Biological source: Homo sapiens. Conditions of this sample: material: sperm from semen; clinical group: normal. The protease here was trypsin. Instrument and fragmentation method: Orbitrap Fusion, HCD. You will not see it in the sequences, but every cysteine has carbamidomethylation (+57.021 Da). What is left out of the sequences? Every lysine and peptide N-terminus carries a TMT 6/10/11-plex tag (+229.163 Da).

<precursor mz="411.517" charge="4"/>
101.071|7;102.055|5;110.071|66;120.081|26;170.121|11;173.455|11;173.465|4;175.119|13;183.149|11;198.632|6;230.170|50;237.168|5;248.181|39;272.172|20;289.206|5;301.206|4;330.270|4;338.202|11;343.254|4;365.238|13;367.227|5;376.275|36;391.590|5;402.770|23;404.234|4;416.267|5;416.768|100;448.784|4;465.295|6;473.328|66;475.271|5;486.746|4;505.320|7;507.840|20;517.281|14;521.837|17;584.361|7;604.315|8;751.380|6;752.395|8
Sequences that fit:
  SSAKPIQPK | 99%
PTMs: only the fixed ones
Formula: C66[13C]12H134N15[15N]3O19
Theoretical neutral mass: 1642.0386 Da
Intensity explained: 46%
Cleavages seen: 7 of 8
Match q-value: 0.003
Protein: Thioredoxin domain-containing protein 2 (TXNDC2, Q86VQ3)
Observed mass: 1642.039 Da
Peak labels:
mz,ion
416.77,b4^2
473.33,y2
230.17,intact tag
376.28,y1
521.84,b6^2
101.07,immonium Q
584.36,y3-17
465.30,b5^2
289.21,a1
237.17,y2^2
475.27,b3
404.23,b2